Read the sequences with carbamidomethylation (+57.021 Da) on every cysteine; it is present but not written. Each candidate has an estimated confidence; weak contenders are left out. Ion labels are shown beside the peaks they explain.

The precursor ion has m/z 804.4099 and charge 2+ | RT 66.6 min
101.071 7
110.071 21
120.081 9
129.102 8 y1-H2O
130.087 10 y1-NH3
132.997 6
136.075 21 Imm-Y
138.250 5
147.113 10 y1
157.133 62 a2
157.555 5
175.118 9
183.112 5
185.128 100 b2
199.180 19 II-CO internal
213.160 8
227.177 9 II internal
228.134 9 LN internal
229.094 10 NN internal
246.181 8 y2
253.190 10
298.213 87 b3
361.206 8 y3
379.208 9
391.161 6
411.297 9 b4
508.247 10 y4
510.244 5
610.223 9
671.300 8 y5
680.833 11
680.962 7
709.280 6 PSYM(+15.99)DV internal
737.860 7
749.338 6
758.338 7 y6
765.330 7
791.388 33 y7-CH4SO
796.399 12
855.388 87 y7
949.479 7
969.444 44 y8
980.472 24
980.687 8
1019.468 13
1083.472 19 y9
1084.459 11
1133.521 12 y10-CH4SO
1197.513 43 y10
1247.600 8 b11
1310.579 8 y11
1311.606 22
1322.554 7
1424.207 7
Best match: AIILNNNPSYM(+15.99)DVK
Estimated probability: 0.99
Could also be: none close
Mods: oxidation on M11 | Mass error: +1.7 ppm | Bonds covered: 12 of 13 | Protein: Microsomal triglyceride transfer protein large subunit (MTTP, P55157) | Location: 545-558 | Order taken from the database: A1-I2

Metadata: The analysed material came from Homo sapiens. Sample conditions: method: Q Exactive, LC-MS/MS. Fragmentation was carried out by HCD.